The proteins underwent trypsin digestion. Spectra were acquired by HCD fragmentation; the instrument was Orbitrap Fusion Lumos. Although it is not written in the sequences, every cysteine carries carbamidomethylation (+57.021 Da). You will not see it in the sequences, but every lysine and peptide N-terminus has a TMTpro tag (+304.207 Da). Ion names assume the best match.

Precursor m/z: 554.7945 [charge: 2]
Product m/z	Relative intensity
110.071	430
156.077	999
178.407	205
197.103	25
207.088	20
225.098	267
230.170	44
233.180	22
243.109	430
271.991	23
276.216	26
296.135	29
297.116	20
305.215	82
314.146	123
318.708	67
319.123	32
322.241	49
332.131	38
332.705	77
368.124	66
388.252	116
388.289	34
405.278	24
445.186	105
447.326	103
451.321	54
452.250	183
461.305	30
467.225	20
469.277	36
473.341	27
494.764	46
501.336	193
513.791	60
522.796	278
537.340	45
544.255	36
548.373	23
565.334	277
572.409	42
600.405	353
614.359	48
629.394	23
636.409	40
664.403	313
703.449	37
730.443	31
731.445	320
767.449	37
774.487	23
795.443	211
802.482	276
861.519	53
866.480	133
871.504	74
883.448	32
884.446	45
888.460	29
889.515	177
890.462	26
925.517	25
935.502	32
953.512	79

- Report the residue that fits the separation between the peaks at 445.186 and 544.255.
  The residue mass of valine (V) is 99.068, which matches the gap of 99.069.

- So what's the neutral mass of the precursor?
  With 1.00728 as the proton mass, (m/z − 1.00728) × 2 = 1107.574 Da.

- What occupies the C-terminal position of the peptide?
  The residue is histidine (H).

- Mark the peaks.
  {"156.077": "y1 +H", "243.109": "y2 +S", "314.146": "y3 +A", "445.186": "y4 +M", "544.255": "y5 +V", "452.250": "b1 +M(ox)", "565.334": "b2 +I", "664.403": "b3 +V", "795.443": "b4 +M", "866.480": "b5 +A", "953.512": "b6 +S", "225.098": "y2-H2O", "296.135": "y3-H2O", "501.336": "b2-CH4SO", "600.405": "b3-CH4SO", "731.445": "b4-CH4SO", "802.482": "b5-CH4SO", "889.515": "b6-CH4SO", "935.502": "b6-H2O", "537.340": "a2", "636.409": "a3", "767.449": "a4", "925.517": "a6", "522.796": "precursor-CH4SO²⁺", "110.071": "imm H", "305.215": "intact tag"}

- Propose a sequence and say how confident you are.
  M(ox)IVMASH (confidence 99%)

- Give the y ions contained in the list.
  y1, y2, y3, y4 and y5.

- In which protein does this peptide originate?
  T-complex protein 1 subunit theta (CCT8, P50990), residues 85 to 91.

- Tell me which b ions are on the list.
  b1, b2, b3, b4, b5 and b6.